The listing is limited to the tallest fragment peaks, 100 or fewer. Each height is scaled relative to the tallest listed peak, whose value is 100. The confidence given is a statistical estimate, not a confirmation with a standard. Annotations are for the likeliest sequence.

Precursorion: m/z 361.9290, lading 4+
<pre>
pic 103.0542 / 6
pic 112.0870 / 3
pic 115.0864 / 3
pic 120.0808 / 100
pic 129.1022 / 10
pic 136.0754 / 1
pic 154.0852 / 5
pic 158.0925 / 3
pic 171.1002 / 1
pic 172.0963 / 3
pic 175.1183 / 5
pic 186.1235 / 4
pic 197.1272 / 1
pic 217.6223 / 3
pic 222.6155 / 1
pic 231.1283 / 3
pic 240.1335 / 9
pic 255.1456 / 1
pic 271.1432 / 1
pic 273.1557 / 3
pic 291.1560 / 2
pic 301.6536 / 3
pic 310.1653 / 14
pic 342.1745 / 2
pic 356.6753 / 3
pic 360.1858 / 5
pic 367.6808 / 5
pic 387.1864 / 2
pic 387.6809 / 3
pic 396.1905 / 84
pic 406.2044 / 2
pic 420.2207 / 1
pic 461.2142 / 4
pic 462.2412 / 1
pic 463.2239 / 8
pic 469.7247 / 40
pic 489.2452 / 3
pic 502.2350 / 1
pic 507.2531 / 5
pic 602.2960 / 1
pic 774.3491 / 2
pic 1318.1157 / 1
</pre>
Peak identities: {"Imm-R-NH3": 112.0870, "Imm-F": 120.0808, "y1-NH3": 158.0925, "y1": 175.1183, "b2": 186.1235, "b3-H2O": 255.1456, "b3": 273.1557, "y6-NH3²⁺": 301.6536, "y6²⁺": 310.1653, "b4-H2O": 342.1745, "b4": 360.1858, "y7²⁺": 367.6808, "y8-H2O²⁺": 387.1864, "y8-NH3²⁺": 387.6809, "y8²⁺": 396.1905, "y4": 406.2044, "y9-NH3²⁺": 461.2142, "y5": 463.2239, "y9²⁺": 469.7247, "b5-H2O": 489.2452, "b5": 507.2531, "y6-NH3": 602.2960, "y8-NH3": 774.3491}
First choice: GKSSFFGDRGSGSR
Reliability: 99%
Matched intensity: 84%
Bond coverage: 10 of 13
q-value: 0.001
Protein match: ATP-dependent RNA helicase DDX3X (Ddx3x, Q62167)
Position in protein: 80-93
Taxon: Mus musculus
Measured neutral mass: 1443.687 Da
Residues whose order the peaks leave open: G1-K2, S11-S13

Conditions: Organisms in this study: Homo sapiens and Mus musculus. The study maps the composition of the excitatory synapse by proteomics of postsynaptic density (PSD) preparations from human iPSC-derived induced neurons and third-trimester fetal human cortex. It also maps the interactors of the neurodevelopmental disorder proteins CUL3 and DDX3X by immunoprecipitation from adult mouse cortex, with IgG as control. Digestion enzyme: trypsin. The fragmentation method was HCD, and the measurements were made on Q Exactive.